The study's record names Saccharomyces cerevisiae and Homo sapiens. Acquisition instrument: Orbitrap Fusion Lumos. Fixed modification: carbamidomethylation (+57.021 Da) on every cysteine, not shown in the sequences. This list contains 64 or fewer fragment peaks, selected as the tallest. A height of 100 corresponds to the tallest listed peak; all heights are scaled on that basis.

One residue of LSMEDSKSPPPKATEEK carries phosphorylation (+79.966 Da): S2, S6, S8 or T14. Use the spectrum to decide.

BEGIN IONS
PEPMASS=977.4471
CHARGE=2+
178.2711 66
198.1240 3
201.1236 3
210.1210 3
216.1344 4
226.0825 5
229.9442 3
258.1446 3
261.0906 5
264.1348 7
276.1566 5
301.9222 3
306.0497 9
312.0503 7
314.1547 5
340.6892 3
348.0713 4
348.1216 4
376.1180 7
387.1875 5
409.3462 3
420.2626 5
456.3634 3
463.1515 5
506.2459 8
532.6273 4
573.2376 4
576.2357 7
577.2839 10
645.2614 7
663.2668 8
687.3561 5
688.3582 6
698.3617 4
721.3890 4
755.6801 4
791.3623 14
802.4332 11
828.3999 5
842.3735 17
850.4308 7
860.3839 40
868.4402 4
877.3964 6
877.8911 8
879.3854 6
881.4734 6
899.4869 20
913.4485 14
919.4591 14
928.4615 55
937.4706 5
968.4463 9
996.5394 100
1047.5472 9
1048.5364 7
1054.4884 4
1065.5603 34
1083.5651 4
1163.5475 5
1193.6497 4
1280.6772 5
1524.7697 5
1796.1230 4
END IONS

The site is S8: LSMEDSKS(ph)PPPKATEEK. Take b6 at 663.2668, b7 at 791.3623 and y10 at 1163.5475: this evidence fits S8 and not S6. b5 at 576.2357, b6 at 663.2668 and b7 at 791.3623 will fit S8 but will not fit S2. ion(s): y7 at 802.4332, y8 at 899.4869 and y9 at 996.5394 | fits: S8 | does not fit: T14.

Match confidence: firm, 99%
Ion assignments: y2 +EK at 276.1566, y4 +TE at 506.2459, y5 +A at 577.2839, y7 +PK at 802.4332, y8 +P at 899.4869, y9 +P at 996.5394, y10 +S(ph) at 1163.5475, y15(2+) at 877.3964, b2 +LS at 201.1236, b5 +MED at 576.2357, b6 +S at 663.2668, b7 +K at 791.3623, y2-H2O at 258.1446, y3-H2O at 387.1875, y6-NH3 at 688.3582, y8-H2O at 881.4734, y10-H3PO4 at 1065.5603, y11-H3PO4 at 1193.6497, y12-H3PO4 at 1280.6772, y13-H3PO4(2+) at 698.3617, y14-H3PO4 at 1524.7697, y15-H3PO4(2+) at 828.3999, b3-H2O at 314.1547, b6-H2O at 645.2614, b8-H3PO4 at 860.3839, b10-H3PO4 at 1054.4884, parent-H3PO4(2+) at 928.4615, parent-H2O(2+) at 968.4463, internal SK-H2O at 198.1240, internal SK at 216.1344, internal ME at 261.0906, internal SME at 348.1216, internal MED at 376.1180, internal PPPK at 420.2626, internal SMED at 463.1515, y15(2+) iso1 at 877.8911